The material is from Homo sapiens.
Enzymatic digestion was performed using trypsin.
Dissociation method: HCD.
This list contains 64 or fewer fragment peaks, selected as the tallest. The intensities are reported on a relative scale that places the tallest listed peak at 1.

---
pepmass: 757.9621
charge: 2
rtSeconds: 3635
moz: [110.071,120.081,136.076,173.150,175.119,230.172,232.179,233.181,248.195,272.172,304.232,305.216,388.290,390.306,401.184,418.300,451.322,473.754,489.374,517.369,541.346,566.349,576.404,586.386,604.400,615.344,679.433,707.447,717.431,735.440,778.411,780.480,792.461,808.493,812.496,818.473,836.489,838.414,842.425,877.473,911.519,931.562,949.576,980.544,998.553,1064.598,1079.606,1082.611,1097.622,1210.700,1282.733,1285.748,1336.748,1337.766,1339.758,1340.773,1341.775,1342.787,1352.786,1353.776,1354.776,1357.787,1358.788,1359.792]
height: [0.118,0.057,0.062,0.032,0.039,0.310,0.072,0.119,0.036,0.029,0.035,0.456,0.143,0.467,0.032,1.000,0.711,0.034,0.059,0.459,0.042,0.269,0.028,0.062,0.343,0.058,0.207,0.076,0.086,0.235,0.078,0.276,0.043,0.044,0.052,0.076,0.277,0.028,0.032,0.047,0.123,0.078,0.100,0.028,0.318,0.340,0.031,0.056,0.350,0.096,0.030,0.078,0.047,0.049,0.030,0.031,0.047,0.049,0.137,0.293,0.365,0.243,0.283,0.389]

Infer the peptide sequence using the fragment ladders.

The 2+ precursor ion, m/z 757.9621, has neutral mass 1513.910 Da.

y ladder as read from the C-terminus, with water plus a proton (19.018) as the base:
y1 451.322: +432.304 = K(+304.21)
y2 566.349: +115.027 = D
y3 679.433: +113.084 = L/I
y4 780.480: +101.047 = T
y5 911.519: +131.039 = M
y6 998.553: +87.034 = S
y7 1097.622: +99.069 = V
Step from the final y ion to the whole peptide (MH+): 417.29 = L/I with the terminal +304.21

Series: b; read from: N-terminus; start: a proton (1.007):
b1 418.300: +417.293 = L/I with the terminal +304.21
b2 517.369: +99.069 = V
b3 604.400: +87.031 = S
b4 735.440: +131.040 = M
b5 836.489: +101.049 = T
b6 949.576: +113.087 = L/I
b7 1064.598: +115.022 = D
The last b ion falls 432.31 short of MH+ minus water, which corresponds to K(+304.21)

The assignment is [+304.2071]-IVSMTLDK[+304.2071], and calculation gives its mass as 1513.903 Da. The steps do not tell L from I, so the letters chosen there are not shown by the ladders.

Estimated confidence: 99%
Marked peaks: y1 = 451.322 | y2 = 566.349 | y3 = 679.433 | y4 = 780.480 | y5 = 911.519 | y6 = 998.553 | y7 = 1097.622 | b1 = 418.300 | b2 = 517.369 | b3 = 604.400 | b4 = 735.440 | b5 = 836.489 | b6 = 949.576 | b7 = 1064.598 | y6-H2O = 980.544 | y7-H2O = 1079.606 | b3-H2O = 586.386 | b4-H2O = 717.431 | b5-H2O = 818.473 | b6-H2O = 931.562 | a1 = 390.306 | a2 = 489.374 | a3 = 576.404 | a4 = 707.447 | a5 = 808.493 | whole tag = 305.216